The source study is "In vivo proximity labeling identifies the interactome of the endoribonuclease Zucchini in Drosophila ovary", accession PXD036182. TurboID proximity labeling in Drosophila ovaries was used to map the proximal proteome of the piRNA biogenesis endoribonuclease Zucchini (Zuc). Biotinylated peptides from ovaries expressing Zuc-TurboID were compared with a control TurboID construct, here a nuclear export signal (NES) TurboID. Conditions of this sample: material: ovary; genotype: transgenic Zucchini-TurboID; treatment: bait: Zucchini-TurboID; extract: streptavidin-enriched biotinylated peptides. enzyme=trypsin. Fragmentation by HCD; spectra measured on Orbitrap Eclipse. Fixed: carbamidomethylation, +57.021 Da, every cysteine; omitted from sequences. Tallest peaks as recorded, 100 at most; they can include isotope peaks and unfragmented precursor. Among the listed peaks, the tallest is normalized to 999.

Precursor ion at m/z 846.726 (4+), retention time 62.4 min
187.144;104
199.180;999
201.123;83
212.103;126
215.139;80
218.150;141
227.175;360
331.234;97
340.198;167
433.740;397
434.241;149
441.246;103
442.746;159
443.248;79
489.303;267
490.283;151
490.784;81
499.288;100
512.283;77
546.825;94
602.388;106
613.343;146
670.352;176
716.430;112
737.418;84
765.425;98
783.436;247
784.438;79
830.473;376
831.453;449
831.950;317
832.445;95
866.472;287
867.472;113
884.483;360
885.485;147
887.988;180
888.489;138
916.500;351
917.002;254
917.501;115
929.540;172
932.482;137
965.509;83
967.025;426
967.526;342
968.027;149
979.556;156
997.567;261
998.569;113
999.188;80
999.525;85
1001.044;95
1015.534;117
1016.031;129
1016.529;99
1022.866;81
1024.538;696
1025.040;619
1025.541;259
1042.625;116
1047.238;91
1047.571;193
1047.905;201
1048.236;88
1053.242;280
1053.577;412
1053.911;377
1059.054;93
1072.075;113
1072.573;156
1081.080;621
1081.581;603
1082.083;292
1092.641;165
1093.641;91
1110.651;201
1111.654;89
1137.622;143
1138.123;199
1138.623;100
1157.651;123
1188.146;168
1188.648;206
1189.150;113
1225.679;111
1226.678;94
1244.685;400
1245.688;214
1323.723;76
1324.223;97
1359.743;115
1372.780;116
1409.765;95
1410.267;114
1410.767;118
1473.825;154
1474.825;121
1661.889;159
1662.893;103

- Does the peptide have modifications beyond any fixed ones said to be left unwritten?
  Nope.

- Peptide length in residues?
  Peptide length = 33 residues.

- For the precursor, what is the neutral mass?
  3382.875 Da = 4 × (m/z − 1.00728).

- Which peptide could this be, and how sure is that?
  1) LIPNKTAGTLTIIDTGIGMTKSDLVNNLGTIAK (confidence 0.99)

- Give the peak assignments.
  internal TL-CO at 187.144 | a2 at 199.180 | y2-NH3 at 201.123 | internal PN at 212.103 | internal TL at 215.139 | y2 at 218.150 | b2 at 227.175 | y3 at 331.234 | internal PNK at 340.198 | internal PNKT at 441.246 | internal TIID at 443.248 | y5 at 489.303 | internal PNKTA at 512.283 | b11-H2O^2 at 546.825 | y6 at 602.388 | y7 at 716.430 | y14^2 at 737.418 | y8 at 830.473 | y16^2 at 831.453 | y16^2+i at 831.950 | y16^2+2i at 832.445 | y17^2 at 887.988 | y17^2+i at 888.489 | y18^2 at 916.500 | y18^2+i at 917.002 | y18^2+2i at 917.501 | y9 at 929.540 | y19^2 at 967.025 | y19^2+i at 967.526 | y19^2+2i at 968.027 | y20-H2O^2 at 1015.534 | y20-H2O^2+i at 1016.031 | y20-H2O^2+2i at 1016.529 | y20^2 at 1024.538 | y20^2+i at 1025.040 | y20^2+2i at 1025.541 | y10 at 1042.625 | y31^3 at 1053.242 | y31^3+i at 1053.577 | y31^3+2i at 1053.911 | y21-H2O^2 at 1072.075 | y21-H2O^2+i at 1072.573 | y21^2 at 1081.080 | y21^2+i at 1081.581 | y21^2+2i at 1082.083 | b11-H2O at 1092.641 | b11-H2O+i at 1093.641 | b11 at 1110.651 | b11+i at 1111.654 | y22^2 at 1137.622 | y22^2+i at 1138.123 | y22^2+2i at 1138.623 | y11 at 1157.651 | y23^2 at 1188.146 | y23^2+i at 1188.648 | y23^2+2i at 1189.150 | y12 at 1244.685 | y12+i at 1245.688 | y26^2 at 1323.723 | y26^2+i at 1324.223 | y13 at 1372.780 | y28^2 at 1409.765 | y28^2+i at 1410.267 | y28^2+2i at 1410.767 | y14 at 1473.825 | y14+i at 1474.825 | y16 at 1661.889 | y16+i at 1662.893

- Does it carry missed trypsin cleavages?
  Yes, 2; the enzyme did not cut after K5 and K21.

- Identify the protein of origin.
  Heat shock protein 83 (Hsp83, P02828), residues 68 to 100.

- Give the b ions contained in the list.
  b2 and b11.